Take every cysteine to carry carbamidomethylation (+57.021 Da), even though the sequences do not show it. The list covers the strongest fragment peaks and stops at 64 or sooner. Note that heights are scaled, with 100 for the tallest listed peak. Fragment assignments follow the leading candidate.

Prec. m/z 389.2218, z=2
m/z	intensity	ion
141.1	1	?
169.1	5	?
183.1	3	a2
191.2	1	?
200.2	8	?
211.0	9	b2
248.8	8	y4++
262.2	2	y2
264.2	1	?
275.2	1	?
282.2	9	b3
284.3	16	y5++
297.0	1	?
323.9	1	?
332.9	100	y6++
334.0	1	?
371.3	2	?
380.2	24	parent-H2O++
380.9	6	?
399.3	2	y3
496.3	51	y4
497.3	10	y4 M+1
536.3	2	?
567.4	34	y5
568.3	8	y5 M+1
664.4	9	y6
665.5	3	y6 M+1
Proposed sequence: LPAPHSR
Certainty: near certain
Formula: C34H56N12O9; Mass error: -0.4 ppm; Bonds covered: 5 of 6; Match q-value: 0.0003; Residues whose order the peaks leave open: S6-R7

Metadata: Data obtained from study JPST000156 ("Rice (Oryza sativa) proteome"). This sample is of Oryza sativa origin. Sample details: material: undifferentiated cultured cells; extract: tryptic digest. Peptides were produced with trypsin as the protease. Run on LTQ Orbitrap. Fragment tolerance: 0.5 m/z.